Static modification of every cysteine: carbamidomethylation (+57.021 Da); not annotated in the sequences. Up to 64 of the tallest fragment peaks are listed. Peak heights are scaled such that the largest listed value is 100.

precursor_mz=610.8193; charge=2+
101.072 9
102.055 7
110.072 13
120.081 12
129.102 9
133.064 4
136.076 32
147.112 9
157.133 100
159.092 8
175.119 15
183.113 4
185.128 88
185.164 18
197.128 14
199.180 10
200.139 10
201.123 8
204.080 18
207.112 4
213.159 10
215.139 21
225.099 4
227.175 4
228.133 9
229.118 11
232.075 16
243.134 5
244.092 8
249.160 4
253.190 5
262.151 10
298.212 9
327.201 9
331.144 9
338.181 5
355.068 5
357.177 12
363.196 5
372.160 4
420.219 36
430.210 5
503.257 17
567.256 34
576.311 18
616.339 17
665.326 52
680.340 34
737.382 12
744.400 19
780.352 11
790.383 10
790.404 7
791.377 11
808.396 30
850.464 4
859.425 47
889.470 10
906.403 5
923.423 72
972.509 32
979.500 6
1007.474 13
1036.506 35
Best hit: ALLDQLM[Oxidation]GTSR
Assignment confidence: near certain
Other possibilities: -
PTMs: oxidation on M7; Chemical formula: C50H89N15O18S; Calculated mass: 1219.6231 Da; Precursor mass error: +0.8 ppm; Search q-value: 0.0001; Taxon: Danio rerio; Observed mass: 1219.624 Da; Order not fixed by the main ion series: A1-L2
Annotation: 101.07 = Q immonium, 157.13 = a2, 175.12 = y1, 185.13 = b2, 199.18 = internal-LL-CO, 201.12 = internal-LD-CO, 227.18 = internal-LL, 229.12 = internal-LD, 244.09 = internal-DQ, 262.15 = y2, 298.21 = b3, 357.18 = internal-LDQ, 363.20 = y3, 420.22 = y4, 503.26 = y5-CH4SO, 567.26 = y5, 616.34 = y6-CH4SO, 680.34 = y6, 744.40 = y7-CH4SO, 790.38 = y7-H2O, 791.38 = y7-NH3, 808.40 = y7, 859.43 = y8-CH4SO, 906.40 = y8-NH3, 923.42 = y8, 972.51 = y9-CH4SO, 1036.51 = y9

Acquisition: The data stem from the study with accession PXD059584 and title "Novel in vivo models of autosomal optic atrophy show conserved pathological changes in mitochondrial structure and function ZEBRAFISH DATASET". Sample source (organism): Danio rerio. Enzyme: trypsin. The instrument was Q Exactive. Note that fragments of known charge are reported as if singly charged.